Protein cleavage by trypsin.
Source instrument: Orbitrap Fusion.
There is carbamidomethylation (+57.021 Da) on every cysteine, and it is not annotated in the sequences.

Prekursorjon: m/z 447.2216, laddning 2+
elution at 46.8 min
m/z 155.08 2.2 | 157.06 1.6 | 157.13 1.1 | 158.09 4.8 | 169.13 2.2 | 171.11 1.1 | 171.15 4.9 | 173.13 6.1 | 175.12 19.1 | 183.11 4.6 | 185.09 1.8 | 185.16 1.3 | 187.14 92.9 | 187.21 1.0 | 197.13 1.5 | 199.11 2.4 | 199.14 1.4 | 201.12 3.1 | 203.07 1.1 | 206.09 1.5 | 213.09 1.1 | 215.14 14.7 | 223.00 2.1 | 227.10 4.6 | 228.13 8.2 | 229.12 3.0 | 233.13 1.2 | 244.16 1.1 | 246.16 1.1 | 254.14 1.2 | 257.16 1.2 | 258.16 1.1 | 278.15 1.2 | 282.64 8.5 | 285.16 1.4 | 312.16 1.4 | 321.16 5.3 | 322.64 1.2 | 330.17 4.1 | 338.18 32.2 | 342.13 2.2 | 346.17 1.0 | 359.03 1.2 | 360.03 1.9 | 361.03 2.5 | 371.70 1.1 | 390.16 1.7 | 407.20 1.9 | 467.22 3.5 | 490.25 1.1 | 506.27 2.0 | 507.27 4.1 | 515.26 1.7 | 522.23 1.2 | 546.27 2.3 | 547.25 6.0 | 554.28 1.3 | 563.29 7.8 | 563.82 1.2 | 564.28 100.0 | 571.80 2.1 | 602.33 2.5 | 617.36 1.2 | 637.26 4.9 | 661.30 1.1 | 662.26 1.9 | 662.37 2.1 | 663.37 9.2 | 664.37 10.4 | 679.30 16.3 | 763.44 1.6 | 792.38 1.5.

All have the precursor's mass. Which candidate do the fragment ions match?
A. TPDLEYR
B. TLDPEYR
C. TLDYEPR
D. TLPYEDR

Choice B, TLDPEYR. Matched b and y ions stand at 5 for A, 9 for B, 7 for C and 4 for D.

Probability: 99%
Annotated peaks:
158.09  y1-NH3
175.12  y1
185.09  internal DP-CO
187.14  a2
197.13  b2-H2O
199.11  internal PE-CO
201.12  internal LD-CO
213.09  internal DP
215.14  b2
227.10  internal PE
229.12  internal LD
282.64  y4^2
312.16  b3-H2O
321.16  y2-NH3
330.17  b3
338.18  y2
342.13  internal DPE
390.16  internal PEY
467.22  y3
546.27  y4-H2O
547.25  y4-NH3
564.28  y4
661.30  y5-H2O
679.30  y5
792.38  y6